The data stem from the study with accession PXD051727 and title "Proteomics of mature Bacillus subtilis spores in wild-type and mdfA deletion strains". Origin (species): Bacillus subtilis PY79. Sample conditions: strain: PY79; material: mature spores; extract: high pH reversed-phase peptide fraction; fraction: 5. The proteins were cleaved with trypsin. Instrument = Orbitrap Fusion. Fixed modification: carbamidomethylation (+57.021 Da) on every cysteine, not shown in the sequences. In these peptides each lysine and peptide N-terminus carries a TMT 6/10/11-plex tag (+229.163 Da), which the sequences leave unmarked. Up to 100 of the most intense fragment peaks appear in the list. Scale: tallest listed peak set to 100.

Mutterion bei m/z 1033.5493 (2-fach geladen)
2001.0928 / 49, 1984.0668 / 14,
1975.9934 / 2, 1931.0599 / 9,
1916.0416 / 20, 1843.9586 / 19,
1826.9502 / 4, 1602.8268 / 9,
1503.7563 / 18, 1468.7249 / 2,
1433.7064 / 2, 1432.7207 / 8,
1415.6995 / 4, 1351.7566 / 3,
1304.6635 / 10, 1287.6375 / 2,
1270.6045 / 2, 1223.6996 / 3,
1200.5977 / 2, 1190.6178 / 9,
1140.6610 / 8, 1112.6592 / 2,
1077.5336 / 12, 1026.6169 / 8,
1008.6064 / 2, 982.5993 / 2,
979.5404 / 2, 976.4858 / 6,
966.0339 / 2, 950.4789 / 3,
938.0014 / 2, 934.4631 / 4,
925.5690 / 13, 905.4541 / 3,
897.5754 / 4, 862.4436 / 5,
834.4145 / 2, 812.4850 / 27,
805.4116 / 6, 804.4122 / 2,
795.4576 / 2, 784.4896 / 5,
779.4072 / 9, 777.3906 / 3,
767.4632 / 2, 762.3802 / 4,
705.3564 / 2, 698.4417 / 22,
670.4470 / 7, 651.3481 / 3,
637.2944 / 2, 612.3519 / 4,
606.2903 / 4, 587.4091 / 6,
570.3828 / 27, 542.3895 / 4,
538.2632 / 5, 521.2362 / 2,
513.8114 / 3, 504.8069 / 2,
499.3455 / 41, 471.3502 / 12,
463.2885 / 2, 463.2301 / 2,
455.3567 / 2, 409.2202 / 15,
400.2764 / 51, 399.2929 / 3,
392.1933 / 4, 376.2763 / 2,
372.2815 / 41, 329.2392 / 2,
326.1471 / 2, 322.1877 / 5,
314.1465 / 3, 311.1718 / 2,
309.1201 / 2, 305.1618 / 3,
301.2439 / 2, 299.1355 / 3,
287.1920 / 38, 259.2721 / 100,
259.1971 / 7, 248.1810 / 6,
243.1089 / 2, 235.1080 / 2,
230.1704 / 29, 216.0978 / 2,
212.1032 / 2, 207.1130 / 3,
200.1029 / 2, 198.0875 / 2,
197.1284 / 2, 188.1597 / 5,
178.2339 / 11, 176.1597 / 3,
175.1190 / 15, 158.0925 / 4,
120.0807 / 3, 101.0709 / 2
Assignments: 101.0709 imm Q; 120.0807 imm F; 158.0925 y1-NH3+; 175.1190 y1+; 198.0875 internal TN-H2O; 200.1029 internal AQ; 207.1130 internal SF-CO; 216.0978 internal TN; 230.1704 intact tag; 235.1080 internal SF; 243.1089 internal QN; 259.1971 a1+; 287.1920 b1+; 305.1618 y2-NH3+; 314.1465 internal AQN; 322.1877 y2+; 372.2815 a2+; 392.1933 y3-NH3+; 400.2764 b2+; 409.2202 y3+; 471.3502 a3+; 499.3455 b3+; 521.2362 y4-NH3+; 538.2632 y4+; 542.3895 a4+; 570.3828 b4+; 651.3481 y5+; 670.4470 a5+; 698.4417 b5+; 762.3802 y6-NH3+; 779.4072 y6+; 784.4896 a6+; 795.4576 b6-NH3+; 812.4850 b6+; 862.4436 y7-CH4SO+; 897.5754 a7+; 925.5690 b7+; 976.4858 y8-CH4SO+; 1008.6064 b8-H2O+; 1026.6169 b8+; 1077.5336 y9-CH4SO+; 1112.6592 a9+; 1140.6610 b9+; 1190.6178 y10-CH4SO+; 1223.6996 b10-CH4SO+; 1304.6635 y11-CH4SO+; 1351.7566 b11-CH4SO+; 1432.7207 y12-CH4SO+; 1503.7563 y13-CH4SO+; 1602.8268 y14-CH4SO+
Peptide: GIVAQNLTNM(ox)QIESFR
Conf.: firm
Modified residues: oxidation on M10 | Formula: C86[13C]4H149N24[15N]O28S | Intensity explained: 61% | Protein: Succinate dehydrogenase flavoprotein subunit (sdhA, P08065) | Taxon: Bacillus subtilis